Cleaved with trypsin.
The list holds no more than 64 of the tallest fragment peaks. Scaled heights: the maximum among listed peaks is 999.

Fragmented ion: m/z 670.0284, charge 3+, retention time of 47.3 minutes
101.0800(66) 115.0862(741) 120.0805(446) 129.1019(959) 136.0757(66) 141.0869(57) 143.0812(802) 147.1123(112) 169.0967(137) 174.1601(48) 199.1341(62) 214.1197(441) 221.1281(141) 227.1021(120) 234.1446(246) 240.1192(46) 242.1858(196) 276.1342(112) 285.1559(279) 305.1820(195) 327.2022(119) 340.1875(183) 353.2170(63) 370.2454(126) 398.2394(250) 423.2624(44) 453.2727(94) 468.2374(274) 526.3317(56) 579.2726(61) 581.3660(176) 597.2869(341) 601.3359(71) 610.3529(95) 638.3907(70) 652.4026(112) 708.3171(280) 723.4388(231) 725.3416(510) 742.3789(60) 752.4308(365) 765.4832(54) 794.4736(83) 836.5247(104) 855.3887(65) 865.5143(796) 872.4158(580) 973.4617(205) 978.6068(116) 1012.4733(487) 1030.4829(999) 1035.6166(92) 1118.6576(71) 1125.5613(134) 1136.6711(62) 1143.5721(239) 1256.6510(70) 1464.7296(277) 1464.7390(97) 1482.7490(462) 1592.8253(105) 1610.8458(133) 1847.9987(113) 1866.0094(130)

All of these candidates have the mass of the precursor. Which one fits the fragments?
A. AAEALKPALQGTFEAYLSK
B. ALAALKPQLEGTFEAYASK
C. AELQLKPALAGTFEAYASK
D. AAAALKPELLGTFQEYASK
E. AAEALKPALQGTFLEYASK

D

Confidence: confident
Matched peaks:
a2 115.0862
F immonium 120.0805
y1-18 129.1019
Y immonium 136.0757
b2 143.0812
y1 147.1123
b3 214.1197
int(PE) 227.1021
y2 234.1446
int(LK) 242.1858
int(FQ) 276.1342
b4 285.1559
y3 305.1820
int(AAAL) 327.2022
int(PEL) 340.1875
a5 370.2454
b5 398.2394
int(PELL) 453.2727
b6 526.3317
y5-18 579.2726
y5 597.2869
y6-17 708.3171
y6 725.3416
b8 752.4308
y7-17 855.3887
b9 865.5143
y7 872.4158
y8 973.4617
b10 978.6068
y9-18 1012.4733
y9 1030.4829
b11 1035.6166
b12-18 1118.6576
y10-18 1125.5613
b12 1136.6711
y10 1143.5721
y11 1256.6510
y13-18 1464.7390
y13 1482.7490
y14-18 1592.8253
y14 1610.8458
y17-18 1847.9987
y17 1866.0094